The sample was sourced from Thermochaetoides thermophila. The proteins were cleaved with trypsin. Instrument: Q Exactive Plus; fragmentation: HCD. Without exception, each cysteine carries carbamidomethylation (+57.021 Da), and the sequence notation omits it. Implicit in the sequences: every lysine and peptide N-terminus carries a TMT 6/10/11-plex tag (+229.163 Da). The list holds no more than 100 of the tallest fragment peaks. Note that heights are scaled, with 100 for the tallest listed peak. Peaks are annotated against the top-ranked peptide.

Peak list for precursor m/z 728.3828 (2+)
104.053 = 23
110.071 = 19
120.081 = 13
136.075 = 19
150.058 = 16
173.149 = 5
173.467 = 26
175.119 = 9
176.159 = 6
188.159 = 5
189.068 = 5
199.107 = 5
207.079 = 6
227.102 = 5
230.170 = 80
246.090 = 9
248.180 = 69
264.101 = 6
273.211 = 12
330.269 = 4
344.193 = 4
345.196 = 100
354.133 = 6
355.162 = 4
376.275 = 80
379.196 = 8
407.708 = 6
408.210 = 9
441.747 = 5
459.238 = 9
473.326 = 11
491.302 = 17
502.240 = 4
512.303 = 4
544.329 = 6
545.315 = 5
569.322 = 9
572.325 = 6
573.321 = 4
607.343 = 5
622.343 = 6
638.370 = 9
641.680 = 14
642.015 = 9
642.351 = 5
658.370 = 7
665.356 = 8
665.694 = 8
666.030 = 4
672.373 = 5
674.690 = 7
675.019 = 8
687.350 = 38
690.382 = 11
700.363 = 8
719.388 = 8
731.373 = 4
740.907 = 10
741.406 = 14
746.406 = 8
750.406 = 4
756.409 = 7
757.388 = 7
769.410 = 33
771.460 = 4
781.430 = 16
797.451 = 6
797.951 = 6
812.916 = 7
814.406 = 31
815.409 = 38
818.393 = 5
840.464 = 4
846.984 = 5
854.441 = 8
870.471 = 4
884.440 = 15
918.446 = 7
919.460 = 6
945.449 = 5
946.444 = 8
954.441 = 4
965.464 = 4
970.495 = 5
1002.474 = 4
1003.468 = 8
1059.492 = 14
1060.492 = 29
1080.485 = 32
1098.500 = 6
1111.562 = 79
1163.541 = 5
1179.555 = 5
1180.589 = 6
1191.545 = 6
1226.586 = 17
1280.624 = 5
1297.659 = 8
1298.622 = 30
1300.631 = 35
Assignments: {"imm. M": 104.053, "imm. F": 120.081, "cleaved tag": 230.170, "b1": 345.196, "y1": 376.275, "b3": 459.238, "y2": 491.302, "a4": 544.329, "b4": 572.325, "y3": 638.370, "b5": 687.350, "y4": 769.410, "b6": 818.393, "y5": 884.440, "b7": 965.464, "b8": 1080.485, "y8": 1111.562}
Assignment: N(deam)GGIDMFDK
Probability: 0.99
PTMs: deamidation on N1 | Chemical formula: C58[13C]8H104N12[15N]2O20S | Error: +2.0 ppm